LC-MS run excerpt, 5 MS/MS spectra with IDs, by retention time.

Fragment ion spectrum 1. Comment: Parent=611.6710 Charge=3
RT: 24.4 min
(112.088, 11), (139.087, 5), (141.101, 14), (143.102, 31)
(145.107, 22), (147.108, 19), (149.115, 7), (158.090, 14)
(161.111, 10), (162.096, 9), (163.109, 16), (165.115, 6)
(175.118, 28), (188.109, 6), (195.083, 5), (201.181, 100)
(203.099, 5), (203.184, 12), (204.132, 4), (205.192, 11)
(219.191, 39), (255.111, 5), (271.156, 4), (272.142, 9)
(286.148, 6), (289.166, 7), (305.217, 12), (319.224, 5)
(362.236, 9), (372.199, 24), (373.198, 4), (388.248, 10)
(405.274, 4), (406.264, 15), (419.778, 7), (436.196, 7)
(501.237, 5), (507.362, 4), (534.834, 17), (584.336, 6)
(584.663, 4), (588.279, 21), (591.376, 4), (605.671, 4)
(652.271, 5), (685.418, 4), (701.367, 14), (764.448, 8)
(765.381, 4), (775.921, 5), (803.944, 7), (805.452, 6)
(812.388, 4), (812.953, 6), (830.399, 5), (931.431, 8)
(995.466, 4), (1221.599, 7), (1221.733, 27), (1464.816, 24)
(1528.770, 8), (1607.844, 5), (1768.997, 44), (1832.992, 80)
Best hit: (itraq8)-TK(itraq8)TEISEM(ox)NR 90%
Precursor error: -0.6 ppm
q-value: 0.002
Source protein: Keratin, type II cytoskeletal 8 (KRT8, P05787)
Assignments: 112.088 [Imm-R-NH3]; 158.090 [y1-NH3+]; 175.118 [y1+]; 289.166 [y2+]; 372.199 [y3-CH4SO+]; 406.264 [b1+]; 419.778 [b2++]; 436.196 [y3+]; 534.834 [b4++]; 588.279 [y5-CH4SO+]; 591.376 [b5++]; 605.671 [precursor-H2O+++]; 652.271 [y5+]; 830.399 [y7-CH4SO+]

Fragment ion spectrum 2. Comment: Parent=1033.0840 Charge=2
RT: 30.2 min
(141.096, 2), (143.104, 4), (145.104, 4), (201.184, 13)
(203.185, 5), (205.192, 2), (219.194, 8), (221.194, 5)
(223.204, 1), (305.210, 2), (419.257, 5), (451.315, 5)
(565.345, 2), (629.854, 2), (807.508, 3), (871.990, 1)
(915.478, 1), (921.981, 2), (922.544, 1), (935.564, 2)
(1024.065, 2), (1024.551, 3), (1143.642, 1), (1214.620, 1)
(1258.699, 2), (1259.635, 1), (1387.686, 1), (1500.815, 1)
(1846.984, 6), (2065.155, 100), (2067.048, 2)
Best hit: (itraq8)-NK(itraq8)YEDEINK(itraq8) 90%
Precursor error: -4.1 ppm
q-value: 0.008
Assignments: 305.210 [tag ion]; 419.257 [b1+]; 451.315 [y1+]; 629.854 [b5++]; 1024.065 [precursor-H2O++]; 1143.642 [b4+]; 1214.620 [y7+]; 1258.699 [b5+]; 1500.815 [b7+]

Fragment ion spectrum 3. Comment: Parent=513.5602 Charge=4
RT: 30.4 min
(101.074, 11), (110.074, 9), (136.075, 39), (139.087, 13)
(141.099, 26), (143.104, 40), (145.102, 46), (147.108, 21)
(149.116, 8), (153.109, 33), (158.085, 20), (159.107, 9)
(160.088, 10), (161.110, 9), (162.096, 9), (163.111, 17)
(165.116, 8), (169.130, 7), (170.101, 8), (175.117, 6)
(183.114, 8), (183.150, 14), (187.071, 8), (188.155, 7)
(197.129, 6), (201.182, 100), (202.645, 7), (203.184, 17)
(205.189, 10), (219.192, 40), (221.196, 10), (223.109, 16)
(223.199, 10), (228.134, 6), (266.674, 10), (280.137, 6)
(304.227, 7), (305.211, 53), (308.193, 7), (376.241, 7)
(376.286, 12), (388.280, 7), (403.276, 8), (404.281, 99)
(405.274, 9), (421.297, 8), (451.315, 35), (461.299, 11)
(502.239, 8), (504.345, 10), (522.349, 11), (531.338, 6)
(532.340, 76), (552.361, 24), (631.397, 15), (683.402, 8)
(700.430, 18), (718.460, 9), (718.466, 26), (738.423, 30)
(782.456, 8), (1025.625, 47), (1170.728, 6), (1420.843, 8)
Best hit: (itraq8)-VQVSYK(itraq8)GETK(itraq8) 99%
Precursor error: -3.6 ppm
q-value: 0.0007
Source protein: Heat shock 70 kDa protein 1A (HSPA1A, P0DMV8)
Assignments: 136.075 [Imm-Y]; 305.211 [tag ion]; 376.286 [a1+]; 404.281 [b1+]; 451.315 [y1+]; 504.345 [a2+]; 532.340 [b2+]; 552.361 [y2+]; 631.397 [b3+]; 683.402 [internal SYK(itraq8)]; 700.430 [b4-H2O+]; 738.423 [y4+]; 1170.728 [y5+]; 1420.843 [y7+]

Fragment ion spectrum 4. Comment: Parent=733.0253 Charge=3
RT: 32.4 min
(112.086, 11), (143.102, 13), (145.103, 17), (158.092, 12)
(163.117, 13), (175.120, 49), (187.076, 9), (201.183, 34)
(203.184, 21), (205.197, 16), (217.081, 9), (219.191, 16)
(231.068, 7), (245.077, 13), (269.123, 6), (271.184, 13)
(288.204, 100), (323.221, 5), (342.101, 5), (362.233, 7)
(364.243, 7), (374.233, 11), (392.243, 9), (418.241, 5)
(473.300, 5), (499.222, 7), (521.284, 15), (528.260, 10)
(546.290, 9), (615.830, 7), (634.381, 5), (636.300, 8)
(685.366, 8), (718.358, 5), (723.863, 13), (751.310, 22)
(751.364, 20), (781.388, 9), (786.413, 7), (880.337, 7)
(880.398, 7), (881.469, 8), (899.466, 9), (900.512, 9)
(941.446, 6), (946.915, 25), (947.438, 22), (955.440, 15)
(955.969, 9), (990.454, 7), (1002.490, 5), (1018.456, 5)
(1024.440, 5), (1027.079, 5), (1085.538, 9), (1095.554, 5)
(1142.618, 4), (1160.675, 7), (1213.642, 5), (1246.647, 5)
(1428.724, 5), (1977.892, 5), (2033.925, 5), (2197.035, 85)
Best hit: (itraq8)-SEDDESGAGELTREELR 99%
Precursor error: +4.2 ppm
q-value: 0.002
Source protein: DNA replication licensing factor MCM7 (MCM7, P33993)
Assignments: 112.086 [Imm-R-NH3]; 158.092 [y1-NH3+]; 175.120 [y1+]; 288.204 [y2+]; 364.243 [a1+]; 392.243 [b1+]; 521.284 [b2+]; 546.290 [y4+]; 615.830 [y11++]; 685.366 [y5-NH3+]; 723.863 [y13++]; 781.388 [y14++]; 786.413 [y6-NH3+]; 880.398 [b5+]; 946.915 [b15-NH3++]; 955.440 [b15++]; 1024.440 [b7+]; 1085.538 [y9-NH3+]; 1428.724 [y13-H2O+]

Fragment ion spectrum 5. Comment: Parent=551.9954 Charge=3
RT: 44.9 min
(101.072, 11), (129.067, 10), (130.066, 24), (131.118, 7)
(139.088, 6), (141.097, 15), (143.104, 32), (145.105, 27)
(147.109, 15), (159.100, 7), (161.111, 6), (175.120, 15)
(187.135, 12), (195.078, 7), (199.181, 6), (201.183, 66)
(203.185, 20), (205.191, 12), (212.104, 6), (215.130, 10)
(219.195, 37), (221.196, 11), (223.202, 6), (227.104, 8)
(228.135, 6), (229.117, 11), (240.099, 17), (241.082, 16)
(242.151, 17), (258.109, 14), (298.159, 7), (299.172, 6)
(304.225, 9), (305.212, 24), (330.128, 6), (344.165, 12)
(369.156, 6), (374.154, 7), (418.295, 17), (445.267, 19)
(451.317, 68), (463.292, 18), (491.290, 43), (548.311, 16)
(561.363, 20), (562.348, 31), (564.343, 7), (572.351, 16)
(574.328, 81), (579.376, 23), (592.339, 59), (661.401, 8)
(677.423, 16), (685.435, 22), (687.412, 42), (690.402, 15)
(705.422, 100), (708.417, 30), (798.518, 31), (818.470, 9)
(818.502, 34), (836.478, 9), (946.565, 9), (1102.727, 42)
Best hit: (itraq8)-WTLLQEQK(itraq8) 99%
Precursor error: -4.1 ppm
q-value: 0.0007
Source protein: Keratin, type II cytoskeletal 7 (KRT7, P08729)
Assignments: 101.072 [Imm-Q]; 240.099 [internal QE-H2O]; 242.151 [internal LQ]; 258.109 [internal QE]; 305.212 [tag ion]; 451.317 [y1+]; 463.292 [a1+]; 491.290 [b1+]; 561.363 [y2-H2O+]; 562.348 [y2-NH3+]; 564.343 [a2+]; 574.328 [b2-H2O+]; 579.376 [y2+]; 592.339 [b2+]; 677.423 [a3+]; 687.412 [b3-H2O+]; 690.402 [y3-H2O+]; 705.422 [b3+]; 708.417 [y3+]; 818.470 [y4-H2O+]; 818.502 [b4+]; 836.478 [y4+]; 946.565 [b5+]

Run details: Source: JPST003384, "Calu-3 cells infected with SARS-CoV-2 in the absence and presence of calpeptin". Species of origin: Homo sapiens. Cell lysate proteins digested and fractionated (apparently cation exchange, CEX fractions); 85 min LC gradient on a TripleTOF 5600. Sample details: strain: Calu-3; material: cells. Protease for the digest: trypsin. Data acquired on TripleTOF 5600.